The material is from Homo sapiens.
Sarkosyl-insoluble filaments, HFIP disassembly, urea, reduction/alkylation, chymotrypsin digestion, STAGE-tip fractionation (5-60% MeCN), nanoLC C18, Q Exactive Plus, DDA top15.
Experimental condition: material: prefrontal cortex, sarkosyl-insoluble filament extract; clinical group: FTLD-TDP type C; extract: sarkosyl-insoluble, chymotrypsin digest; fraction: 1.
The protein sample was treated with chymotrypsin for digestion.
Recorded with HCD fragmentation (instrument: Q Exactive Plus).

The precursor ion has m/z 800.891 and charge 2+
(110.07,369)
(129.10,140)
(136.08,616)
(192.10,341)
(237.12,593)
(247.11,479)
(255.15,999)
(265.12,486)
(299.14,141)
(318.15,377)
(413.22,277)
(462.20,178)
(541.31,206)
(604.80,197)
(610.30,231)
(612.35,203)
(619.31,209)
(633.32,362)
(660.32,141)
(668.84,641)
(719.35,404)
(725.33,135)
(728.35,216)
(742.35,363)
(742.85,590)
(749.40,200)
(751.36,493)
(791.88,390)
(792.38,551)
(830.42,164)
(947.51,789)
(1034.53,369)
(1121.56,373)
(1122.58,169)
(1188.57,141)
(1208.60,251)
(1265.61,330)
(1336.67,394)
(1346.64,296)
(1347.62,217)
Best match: YTAGSSSPTHAKSAHV (near certain)
Formula: C68H105N21O24
Monoisotopic mass: 1599.7641 Da
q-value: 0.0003
Species: Homo sapiens
Neutral mass: 1599.767 Da
Order not shown by the fragments: P8-T9, S13-A14
Peak identities: y2+ at 255.15, y9+ at 947.51, y14++ at 668.84, Y immonium at 136.08, a2+ at 237.12, b15++ isotope at 742.85, prec-NH3++ at 792.38, b2+ at 265.12, b2-H2O+ at 247.11, y15++ at 719.35, y14+ at 1336.67, prec-H2O++ at 791.88, b3-H2O+ at 318.15, y11+ at 1121.56, H immonium at 110.07, y10+ at 1034.53, b15++ at 742.35, y13++ at 633.32, y13+ at 1265.61, b14+ at 1346.64, y4+ at 413.22, y12+ at 1208.60, y5+ at 541.31, y6+ at 612.35, y7+ at 749.40, y12++ at 604.80, b5-H2O+ at 462.20, b12+ at 1188.57, y14-NH3++ at 660.32